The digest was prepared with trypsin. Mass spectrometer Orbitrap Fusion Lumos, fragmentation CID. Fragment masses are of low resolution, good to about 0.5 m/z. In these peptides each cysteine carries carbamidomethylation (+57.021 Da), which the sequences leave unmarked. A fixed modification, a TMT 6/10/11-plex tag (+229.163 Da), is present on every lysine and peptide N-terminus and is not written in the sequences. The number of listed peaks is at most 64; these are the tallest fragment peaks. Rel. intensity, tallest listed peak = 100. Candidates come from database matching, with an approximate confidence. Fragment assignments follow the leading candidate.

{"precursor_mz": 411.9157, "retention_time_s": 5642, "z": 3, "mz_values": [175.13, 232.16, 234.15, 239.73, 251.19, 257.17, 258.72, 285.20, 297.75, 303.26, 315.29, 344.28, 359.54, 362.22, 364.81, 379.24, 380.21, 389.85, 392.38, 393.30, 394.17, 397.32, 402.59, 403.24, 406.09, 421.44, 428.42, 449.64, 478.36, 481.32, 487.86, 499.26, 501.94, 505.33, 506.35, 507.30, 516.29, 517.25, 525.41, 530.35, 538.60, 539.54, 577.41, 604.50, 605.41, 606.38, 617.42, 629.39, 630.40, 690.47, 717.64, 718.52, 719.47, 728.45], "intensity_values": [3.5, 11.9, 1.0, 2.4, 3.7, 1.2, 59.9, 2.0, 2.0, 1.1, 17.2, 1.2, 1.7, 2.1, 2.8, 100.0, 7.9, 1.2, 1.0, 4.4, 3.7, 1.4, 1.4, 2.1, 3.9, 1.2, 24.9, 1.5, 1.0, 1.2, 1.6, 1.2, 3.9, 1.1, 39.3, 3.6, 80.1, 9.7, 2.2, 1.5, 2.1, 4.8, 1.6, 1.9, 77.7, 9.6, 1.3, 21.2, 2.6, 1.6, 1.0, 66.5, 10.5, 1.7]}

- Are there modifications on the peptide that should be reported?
  No.

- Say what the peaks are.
  175.13	y1 +R
232.16	y2 +G
379.24	y3 +F
516.29	y4 +H
258.72	y4++
629.39	y5 +L
315.29	y5++
364.81	y6++ +V
393.30	b1 +Y
506.35	b2 +I
605.41	b3 +V
718.52	b4 +L
428.42	b5++ +H
501.94	b6++ +F
362.22	y3-NH3
380.21	y3 isotope
507.30	b2 isotope
517.25	y4 isotope
606.38	b3 isotope
630.40	y5 isotope
719.47	b4 isotope

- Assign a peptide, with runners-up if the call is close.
  YIVLHFGR
Posterior probability: 99%

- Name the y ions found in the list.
  y1, y2, y3, y4, y5 and y6.

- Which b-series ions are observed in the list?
  b1, b2, b3, b4, b5 and b6.

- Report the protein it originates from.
  Serine/threonine-protein kinase ATR (ATR, Q13535), residues 2067 to 2074.

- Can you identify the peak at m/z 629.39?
  Peak at m/z 629.39, assigned y5: the last 5 residues (LHFGR), charge 1+.